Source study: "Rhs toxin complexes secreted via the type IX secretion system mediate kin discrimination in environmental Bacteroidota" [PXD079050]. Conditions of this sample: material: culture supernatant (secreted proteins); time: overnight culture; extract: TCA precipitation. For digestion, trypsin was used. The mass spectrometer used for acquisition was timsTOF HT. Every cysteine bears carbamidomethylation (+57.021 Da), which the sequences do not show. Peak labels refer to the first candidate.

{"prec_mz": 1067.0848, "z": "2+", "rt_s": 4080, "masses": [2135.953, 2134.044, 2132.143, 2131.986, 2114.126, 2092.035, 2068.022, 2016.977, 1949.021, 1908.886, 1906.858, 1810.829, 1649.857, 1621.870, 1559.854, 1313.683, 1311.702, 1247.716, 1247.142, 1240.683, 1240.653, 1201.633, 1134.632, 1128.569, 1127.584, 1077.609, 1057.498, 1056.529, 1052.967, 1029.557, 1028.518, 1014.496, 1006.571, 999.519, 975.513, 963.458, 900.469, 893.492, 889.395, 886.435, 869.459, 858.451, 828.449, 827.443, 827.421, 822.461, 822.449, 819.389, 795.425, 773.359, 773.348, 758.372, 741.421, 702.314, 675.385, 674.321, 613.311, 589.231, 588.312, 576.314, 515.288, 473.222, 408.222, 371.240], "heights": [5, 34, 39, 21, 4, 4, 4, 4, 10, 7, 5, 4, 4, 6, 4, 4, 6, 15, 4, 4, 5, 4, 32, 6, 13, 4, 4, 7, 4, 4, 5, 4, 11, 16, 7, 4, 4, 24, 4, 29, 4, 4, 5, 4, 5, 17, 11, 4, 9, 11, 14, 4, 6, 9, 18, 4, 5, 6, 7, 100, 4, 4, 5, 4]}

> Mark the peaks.
408.222 is y3 +NFK, 576.314 is y5 +PA, 675.385 is y6 +V, 822.449 is y7 +F, 893.492 is y8 +A, 1006.571 is y9 +L, 1077.609 is y10 +A, 1134.632 is y11 +G, 1247.716 is y12 +I, 1649.857 is y15 +ECI, 1949.021 is y18 +IGE, 613.311 is b6, 773.348 is b7 +C, 886.435 is b8 +I, 999.519 is b9 +I, 1056.529 is b10 +G, 1127.584 is b11 +A, 1240.653 is b12 +L, 1311.702 is b13 +A

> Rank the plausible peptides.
{"AIIGEECIIGALAFVPANFK": "99%"}

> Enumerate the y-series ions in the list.
y3, y5, y6, y7, y8, y9, y10, y11, y12, y15 and y18.

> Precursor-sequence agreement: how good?
By calculation the m/z is 1067.0743, which means an error of +9.9 ppm.

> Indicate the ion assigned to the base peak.
m/z 576.314, ion y5, the last 5 residues (PANFK), charge 1+.

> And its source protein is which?
Transferase hexapeptide repeat family protein (D1632_04605, A0A3M7LEE9), residues 107 to 126.